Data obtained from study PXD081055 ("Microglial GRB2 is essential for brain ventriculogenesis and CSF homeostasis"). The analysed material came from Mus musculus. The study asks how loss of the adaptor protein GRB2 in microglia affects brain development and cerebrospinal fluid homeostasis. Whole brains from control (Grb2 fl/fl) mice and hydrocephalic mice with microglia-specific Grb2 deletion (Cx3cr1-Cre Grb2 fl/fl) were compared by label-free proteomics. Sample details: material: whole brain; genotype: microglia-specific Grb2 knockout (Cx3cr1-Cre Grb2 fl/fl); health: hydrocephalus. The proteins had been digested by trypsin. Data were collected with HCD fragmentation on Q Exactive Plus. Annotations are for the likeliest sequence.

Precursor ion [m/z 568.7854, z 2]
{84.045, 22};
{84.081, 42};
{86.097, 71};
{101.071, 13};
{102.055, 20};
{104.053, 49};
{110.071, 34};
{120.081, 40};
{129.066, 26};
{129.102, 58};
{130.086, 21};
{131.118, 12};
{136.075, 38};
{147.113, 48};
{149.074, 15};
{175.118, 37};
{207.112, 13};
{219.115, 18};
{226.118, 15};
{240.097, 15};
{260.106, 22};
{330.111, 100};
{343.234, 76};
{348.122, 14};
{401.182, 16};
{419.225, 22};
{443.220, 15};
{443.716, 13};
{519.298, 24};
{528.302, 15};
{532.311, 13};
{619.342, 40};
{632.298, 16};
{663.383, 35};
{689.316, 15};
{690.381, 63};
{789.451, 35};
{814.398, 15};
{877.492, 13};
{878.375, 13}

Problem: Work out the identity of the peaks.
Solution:
84.045  imm(E-H2O)
84.081  imm(K-NH3)
86.097  imm(L/I)
102.055  a1
104.053  imm(M)
129.102  y1-H2O
130.086  y1-NH3
147.113  y1
330.111  b3-H2O
348.122  b3
419.225  y4
532.311  y5
619.342  y6
690.381  y7
789.451  y8

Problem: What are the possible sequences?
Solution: EAM(ox)VASLGNTK, 99%

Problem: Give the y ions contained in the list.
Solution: y1, y4, y5, y6, y7 and y8.

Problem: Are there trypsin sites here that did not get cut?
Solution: The peptide contains none.